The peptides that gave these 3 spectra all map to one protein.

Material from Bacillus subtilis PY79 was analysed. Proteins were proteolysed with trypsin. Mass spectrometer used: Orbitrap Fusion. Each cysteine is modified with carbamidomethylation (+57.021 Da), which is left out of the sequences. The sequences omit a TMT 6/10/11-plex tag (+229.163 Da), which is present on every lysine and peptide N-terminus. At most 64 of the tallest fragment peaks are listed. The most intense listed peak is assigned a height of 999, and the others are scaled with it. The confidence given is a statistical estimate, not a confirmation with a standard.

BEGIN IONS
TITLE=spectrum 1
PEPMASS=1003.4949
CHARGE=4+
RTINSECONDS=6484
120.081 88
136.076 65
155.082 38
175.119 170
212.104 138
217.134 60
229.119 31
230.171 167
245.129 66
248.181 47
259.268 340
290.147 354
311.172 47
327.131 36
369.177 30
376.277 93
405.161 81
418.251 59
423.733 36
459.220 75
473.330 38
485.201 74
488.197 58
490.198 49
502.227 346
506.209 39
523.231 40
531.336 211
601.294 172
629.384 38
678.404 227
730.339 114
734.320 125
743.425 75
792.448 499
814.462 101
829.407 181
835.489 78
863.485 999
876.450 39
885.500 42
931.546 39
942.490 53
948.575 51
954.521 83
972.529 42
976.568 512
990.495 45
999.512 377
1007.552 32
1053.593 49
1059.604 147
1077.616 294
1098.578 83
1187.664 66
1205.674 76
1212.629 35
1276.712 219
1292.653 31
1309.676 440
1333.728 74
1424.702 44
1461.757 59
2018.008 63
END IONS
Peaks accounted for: 863.485 (b6), 976.568 (b7), 792.448 (b5), 1309.676 (y12), 999.512 (y9), 290.147 (y2), 502.227 (y4), 1077.616 (b8), 678.404 (b4), 1276.712 (b10), 531.336 (b3), 829.407 (y7), 601.294 (y5), 175.119 (y1), 230.171 (whole tag), 1059.604 (b8-18), 212.104 (int(PN)), 734.320 (int(PFCTID)), 730.339 (y6), 120.081 (imm. F), 1098.578 (y10), 405.161 (int(PFC)), 835.489 (a6), 1205.674 (b9), 485.201 (y4-17), 1333.728 (b11), 245.129 (int(PF)), 1187.664 (b9-18), 136.076 (imm. Y), 217.134 (int(PF-28)), 418.251 (b2), 942.490 (y8), 948.575 (a7), 490.198 (int(CTID)), 311.172 (int(PNV)), 1424.702 (y13), 506.209 (int(PFCT)), 327.131 (int(DPN)), 1212.629 (y11), 1292.653 (y12-17), 229.119 (int(ID))
Candidates, best first:
  STLFNAITQAGAESANYPFCTIDPNVGIVEVPDDR (high)

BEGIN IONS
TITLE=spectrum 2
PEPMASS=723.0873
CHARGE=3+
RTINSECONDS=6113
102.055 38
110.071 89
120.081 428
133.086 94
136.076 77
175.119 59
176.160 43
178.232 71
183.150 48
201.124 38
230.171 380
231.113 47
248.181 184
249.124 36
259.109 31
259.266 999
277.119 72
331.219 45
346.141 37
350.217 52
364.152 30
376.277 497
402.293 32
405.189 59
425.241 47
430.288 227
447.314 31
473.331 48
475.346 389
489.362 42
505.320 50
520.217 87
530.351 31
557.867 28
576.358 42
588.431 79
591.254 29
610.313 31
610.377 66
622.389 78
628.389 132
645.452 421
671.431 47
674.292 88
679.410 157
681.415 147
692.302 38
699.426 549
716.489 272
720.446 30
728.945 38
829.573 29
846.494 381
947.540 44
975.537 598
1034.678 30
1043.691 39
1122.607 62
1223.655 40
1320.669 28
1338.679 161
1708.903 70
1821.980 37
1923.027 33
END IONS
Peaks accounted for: 975.537 (b7), 699.426 (b5), 376.277 (y1), 120.081 (imm. F), 645.452 (y4), 475.346 (y2), 846.494 (b6), 230.171 (whole tag), 716.489 (y5), 430.288 (b2), 1338.679 (b10), 681.415 (b5-18), 628.389 (b4), 588.431 (y3), 277.119 (int(FE)), 610.377 (b4-18), 1122.607 (b8), 671.431 (a5), 231.113 (int(FT-18)), 331.219 (b1), 947.540 (a7), 1223.655 (b9), 102.055 (imm. E), 346.141 (int(FTD-18)), 249.124 (int(FT)), 402.293 (a2), 259.109 (int(FE-18)), 364.152 (int(FTD)), 829.573 (y6), 1320.669 (b10-18)
Candidates, best first:
  TVPTAFEFTDIAGIVK (high)

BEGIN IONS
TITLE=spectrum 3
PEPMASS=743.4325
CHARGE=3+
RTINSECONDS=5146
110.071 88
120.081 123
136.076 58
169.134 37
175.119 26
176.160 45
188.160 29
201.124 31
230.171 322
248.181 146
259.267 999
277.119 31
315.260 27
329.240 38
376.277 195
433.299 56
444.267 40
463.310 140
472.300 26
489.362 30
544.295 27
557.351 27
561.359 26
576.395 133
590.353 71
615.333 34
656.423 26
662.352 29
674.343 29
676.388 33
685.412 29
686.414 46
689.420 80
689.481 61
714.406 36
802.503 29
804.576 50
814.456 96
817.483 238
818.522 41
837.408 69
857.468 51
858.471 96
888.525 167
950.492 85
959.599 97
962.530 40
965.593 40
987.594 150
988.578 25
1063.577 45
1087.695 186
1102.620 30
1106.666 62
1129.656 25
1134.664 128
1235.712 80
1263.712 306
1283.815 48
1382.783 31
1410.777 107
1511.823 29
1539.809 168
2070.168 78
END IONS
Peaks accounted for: 230.171 (whole tag), 1263.712 (b7), 817.483 (b3), 376.277 (y1), 1539.809 (b9), 888.525 (b4), 987.594 (b5), 463.310 (y2), 576.395 (y3), 1134.664 (b6), 120.081 (imm. F), 1410.777 (b8), 959.599 (a5), 1235.712 (a7), 1106.666 (a6), 689.481 (y4), 818.522 (y5), 965.593 (y6), 1382.783 (a8), 1511.823 (a9)
Candidates, best first:
  DKDAVFEFEILSK (high)

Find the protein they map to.
Ribosome-binding ATPase YchF (ychF, P37518).

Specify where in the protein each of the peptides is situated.
STLFNAITQAGAESANYPFCTIDPNVGIVEVPDDR (16-50), TVPTAFEFTDIAGIVK (63-78), DKDAVFEFEILSK (155-167).

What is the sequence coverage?
They cover 64 of 366 residues (17%).